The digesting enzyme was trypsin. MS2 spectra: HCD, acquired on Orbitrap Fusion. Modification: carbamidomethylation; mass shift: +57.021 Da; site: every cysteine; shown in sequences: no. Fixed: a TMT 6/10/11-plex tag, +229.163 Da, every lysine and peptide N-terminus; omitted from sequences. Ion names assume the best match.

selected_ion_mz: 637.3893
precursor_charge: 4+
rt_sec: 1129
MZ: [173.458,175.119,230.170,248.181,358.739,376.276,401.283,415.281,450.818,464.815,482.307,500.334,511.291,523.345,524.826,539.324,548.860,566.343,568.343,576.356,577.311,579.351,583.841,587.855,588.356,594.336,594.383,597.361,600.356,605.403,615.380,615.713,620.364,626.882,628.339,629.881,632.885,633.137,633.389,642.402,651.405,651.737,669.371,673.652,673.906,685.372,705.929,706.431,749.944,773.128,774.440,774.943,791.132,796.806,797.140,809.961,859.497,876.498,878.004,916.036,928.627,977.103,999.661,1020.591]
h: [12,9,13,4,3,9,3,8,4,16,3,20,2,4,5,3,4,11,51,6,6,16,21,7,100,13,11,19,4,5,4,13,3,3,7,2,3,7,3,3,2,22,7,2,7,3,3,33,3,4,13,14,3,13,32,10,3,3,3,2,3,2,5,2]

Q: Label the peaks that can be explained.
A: 175.119 [y(1)], 230.170 [whole tag], 358.739 [b(2)²⁺], 415.281 [b(3)²⁺], 464.815 [b(4)²⁺], 500.334 [b(5)²⁺], 524.826 [y(7)²⁺], 548.860 [b(6)²⁺], 568.343 [y(8)²⁺], 577.311 [y(5)-NH3], 594.336 [y(5)], 605.403 [b(7)²⁺], 632.885 [precursor-H2O⁴⁺], 633.137 [precursor-NH3⁴⁺], 633.389 [precursor-NH3⁴⁺ isotope], 651.737 [b(12)³⁺], 669.371 [y(10)²⁺], 706.431 [b(9)²⁺], 749.944 [b(10)²⁺], 774.440 [y(12)²⁺], 774.943 [y(12)²⁺ isotope], 809.961 [y(13)²⁺], 859.497 [y(14)²⁺], 916.036 [y(15)²⁺], 928.627 [b(4)], 977.103 [b(12)²⁺], 999.661 [b(5)]

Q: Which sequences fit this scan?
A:
- EKIVAPISDSPKPPPQR: 99%